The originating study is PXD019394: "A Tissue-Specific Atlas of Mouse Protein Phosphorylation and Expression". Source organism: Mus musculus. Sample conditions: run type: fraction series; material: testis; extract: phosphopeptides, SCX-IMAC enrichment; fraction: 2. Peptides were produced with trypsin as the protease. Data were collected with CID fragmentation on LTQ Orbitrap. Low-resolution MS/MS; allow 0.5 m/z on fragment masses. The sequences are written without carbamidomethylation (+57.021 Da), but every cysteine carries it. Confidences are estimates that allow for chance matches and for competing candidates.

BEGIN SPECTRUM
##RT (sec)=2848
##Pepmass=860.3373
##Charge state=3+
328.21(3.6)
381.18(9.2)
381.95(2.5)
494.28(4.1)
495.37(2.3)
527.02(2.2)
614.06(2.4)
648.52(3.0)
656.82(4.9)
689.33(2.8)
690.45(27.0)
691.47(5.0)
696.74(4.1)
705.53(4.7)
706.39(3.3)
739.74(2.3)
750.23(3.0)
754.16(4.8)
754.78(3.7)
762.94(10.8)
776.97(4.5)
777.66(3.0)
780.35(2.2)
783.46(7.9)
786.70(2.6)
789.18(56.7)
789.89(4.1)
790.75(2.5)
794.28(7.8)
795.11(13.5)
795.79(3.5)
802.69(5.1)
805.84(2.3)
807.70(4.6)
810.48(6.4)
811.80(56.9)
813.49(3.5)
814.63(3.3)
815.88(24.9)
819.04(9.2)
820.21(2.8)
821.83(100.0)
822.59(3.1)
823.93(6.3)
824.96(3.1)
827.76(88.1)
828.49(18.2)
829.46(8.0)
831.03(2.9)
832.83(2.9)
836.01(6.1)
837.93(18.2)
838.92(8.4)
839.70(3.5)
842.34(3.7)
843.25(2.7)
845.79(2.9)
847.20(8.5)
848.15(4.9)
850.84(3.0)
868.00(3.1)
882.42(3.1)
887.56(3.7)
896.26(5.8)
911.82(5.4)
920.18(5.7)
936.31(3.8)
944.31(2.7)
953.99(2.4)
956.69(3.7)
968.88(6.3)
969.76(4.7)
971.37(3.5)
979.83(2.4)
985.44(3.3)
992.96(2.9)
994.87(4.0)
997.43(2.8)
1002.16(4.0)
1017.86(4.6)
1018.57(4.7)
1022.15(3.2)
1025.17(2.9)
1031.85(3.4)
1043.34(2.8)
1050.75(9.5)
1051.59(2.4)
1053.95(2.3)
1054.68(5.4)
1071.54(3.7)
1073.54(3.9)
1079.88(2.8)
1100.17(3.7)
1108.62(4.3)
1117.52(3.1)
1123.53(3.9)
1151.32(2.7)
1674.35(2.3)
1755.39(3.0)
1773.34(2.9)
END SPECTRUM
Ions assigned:
y3 381.18
y4 494.28
y6 690.45
y7 789.18
y17^2 1017.86
y19^2 1117.52
b13^2 754.78
b18^2 1043.34
y12-98^2 656.82
y17-98^2 968.88
b8-18 828.49
b15-98^2 847.20
b19-98^2 1050.75
prec-98^3 827.76
y6 M+1 691.47
b8-18 M+1 829.46
What it could be:
1. ESEAQDSVS[Phospho]RGS[Phospho]DDS[Phospho]VPVISFK 40%
2. ESEAQDS[Phospho]VSRGS[Phospho]DDS[Phospho]VPVISFK 20%
3. ESEAQDS[Phospho]VS[Phospho]RGSDDS[Phospho]VPVISFK 15%
4. ES[Phospho]EAQDSVSRGS[Phospho]DDS[Phospho]VPVISFK 5%
5. something else 20%
Observed mass: 2577.990 Da